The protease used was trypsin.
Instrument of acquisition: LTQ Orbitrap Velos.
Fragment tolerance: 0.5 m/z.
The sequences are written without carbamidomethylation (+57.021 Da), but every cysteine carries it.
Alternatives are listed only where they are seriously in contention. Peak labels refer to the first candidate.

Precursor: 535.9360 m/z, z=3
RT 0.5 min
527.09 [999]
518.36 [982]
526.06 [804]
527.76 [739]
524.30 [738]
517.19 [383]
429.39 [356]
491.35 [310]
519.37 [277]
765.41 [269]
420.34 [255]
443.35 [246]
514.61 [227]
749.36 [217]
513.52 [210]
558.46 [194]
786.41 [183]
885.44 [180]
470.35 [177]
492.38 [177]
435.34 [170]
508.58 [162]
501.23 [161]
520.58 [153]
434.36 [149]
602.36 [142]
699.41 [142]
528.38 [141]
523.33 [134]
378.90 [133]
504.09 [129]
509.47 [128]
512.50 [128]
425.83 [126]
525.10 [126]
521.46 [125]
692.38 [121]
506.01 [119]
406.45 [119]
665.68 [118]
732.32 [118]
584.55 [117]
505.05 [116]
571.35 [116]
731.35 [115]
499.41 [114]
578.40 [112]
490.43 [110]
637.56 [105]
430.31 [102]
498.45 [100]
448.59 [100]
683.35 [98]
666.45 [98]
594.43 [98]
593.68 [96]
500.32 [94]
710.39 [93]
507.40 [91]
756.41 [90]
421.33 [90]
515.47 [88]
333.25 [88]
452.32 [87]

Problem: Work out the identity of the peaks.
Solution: [(333.25, "y3"), (378.90, "b7²⁺"), (420.34, "y4"), (421.33, "y4 isotope"), (425.83, "y9²⁺"), (429.39, "b8²⁺"), (491.35, "y5"), (558.46, "b11²⁺"), (578.40, "y6"), (637.56, "b13²⁺"), (692.38, "y7"), (749.36, "y8"), (756.41, "b7")]

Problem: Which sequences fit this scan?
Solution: KM(ox)PGVNLTGNSASGTR [very high, 99%]